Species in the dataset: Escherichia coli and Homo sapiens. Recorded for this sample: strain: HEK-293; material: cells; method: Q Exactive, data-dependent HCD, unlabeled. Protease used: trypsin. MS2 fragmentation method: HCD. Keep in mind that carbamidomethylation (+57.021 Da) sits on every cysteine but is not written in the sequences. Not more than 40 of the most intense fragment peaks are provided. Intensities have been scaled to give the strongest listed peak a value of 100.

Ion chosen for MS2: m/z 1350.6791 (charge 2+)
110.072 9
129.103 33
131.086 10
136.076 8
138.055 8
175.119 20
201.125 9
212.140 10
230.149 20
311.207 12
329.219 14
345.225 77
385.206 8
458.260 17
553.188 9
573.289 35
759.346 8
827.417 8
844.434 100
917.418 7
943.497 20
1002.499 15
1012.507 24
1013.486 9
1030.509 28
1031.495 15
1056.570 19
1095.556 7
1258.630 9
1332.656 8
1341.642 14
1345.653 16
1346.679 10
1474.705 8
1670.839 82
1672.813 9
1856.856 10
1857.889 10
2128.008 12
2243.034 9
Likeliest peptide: TKVEN[Deamidated]GEGTIPVESSDIVPTWDGIR (high, 98%)
PTMs: deamidation on N5; Backbone bonds with an ion: 15 of 24; Source protein: Double-stranded RNA-specific adenosine deaminase (ADAR, P55265); Taxon: Homo sapiens; Residues whose order the peaks leave open: T1-K2, G6-E7, G8-T9, P11-V12, S15-D16, P19-D22, G23-I24
Identified fragments: 175.119 (y1); 212.140 (b2-H2O); 230.149 (b2); 311.207 (b3-H2O); 329.219 (b3); 345.225 (y3); 458.260 (b4); 573.289 (b5); 759.346 (b7); 827.417 (y7-NH3); 844.434 (y7); 917.418 (b9); 943.497 (y8); 1012.507 (b10-H2O); 1013.486 (b10-NH3); 1030.509 (b10); 1056.570 (y9); 1258.630 (y11); 1341.642 (precursor-H2O^2); 1345.653 (y12); 1474.705 (y13); 1670.839 (y15)